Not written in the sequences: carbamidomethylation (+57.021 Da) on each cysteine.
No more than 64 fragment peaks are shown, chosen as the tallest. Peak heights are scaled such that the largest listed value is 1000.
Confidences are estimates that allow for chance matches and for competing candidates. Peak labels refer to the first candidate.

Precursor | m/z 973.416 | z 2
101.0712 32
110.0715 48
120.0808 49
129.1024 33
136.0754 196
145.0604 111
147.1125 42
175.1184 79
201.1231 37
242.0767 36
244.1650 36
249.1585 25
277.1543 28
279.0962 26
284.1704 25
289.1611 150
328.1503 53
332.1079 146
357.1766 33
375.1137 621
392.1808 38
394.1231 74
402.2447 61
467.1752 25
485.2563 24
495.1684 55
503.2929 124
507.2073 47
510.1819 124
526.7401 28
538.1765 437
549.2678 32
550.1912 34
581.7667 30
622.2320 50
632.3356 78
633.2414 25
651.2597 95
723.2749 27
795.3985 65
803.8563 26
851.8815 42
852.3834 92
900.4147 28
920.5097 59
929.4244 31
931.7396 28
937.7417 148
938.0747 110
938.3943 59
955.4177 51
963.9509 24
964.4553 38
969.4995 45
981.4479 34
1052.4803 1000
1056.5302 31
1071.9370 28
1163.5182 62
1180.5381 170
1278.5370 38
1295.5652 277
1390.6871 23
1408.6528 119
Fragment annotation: 175.1184 y1 +R, 289.1611 y2 +N, 402.2447 y3 +I, 503.2929 y4 +T, 632.3356 y5 +E, 795.3985 y6 +Y, 1052.4803 y8 +PC, 526.7401 y8++, 1180.5381 y9 +Q, 1295.5652 y10 +D, 1408.6528 y11 +L, 145.0604 b1 +[Carbamyl]-T, 375.1137 b3 +DD, 538.1765 b4 +Y, 651.2597 b5 +L, 938.3943 y7-NH3, 1163.5182 y9-NH3, 581.7667 y9-H2O++, 1278.5370 y10-NH3, 242.0767 b2-H2O, 510.1819 a4, 249.1585 int(YL-CO), 277.1543 int(YL), 279.0962 int(DY), 357.1766 int(LDQ), 392.1808 int(DYL), 394.1231 int(DDY), 507.2073 int(DDYL), 550.1912 int(PCYE), 101.0712 imm(Q), 136.0754 imm(Y)
Best candidate: [Carbamyl]-TDDYLDQPCYETINR
P(correct): 99%
Other candidates: none in contention
Calculated mass: 1944.8160 Da; Intensity explained: 74%; From protein: Rab GDP dissociation inhibitor beta (GDI2, P50395); Location: 194-208; Protein's organism: Homo sapiens; Neutral mass: 1944.817 Da; Residues the ladder does not order: P8-C9

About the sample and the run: Sample species: Homo sapiens. The sample: material: cell line; strain: 59M. Digestion enzyme: trypsin. MS2 fragmentation method: HCD.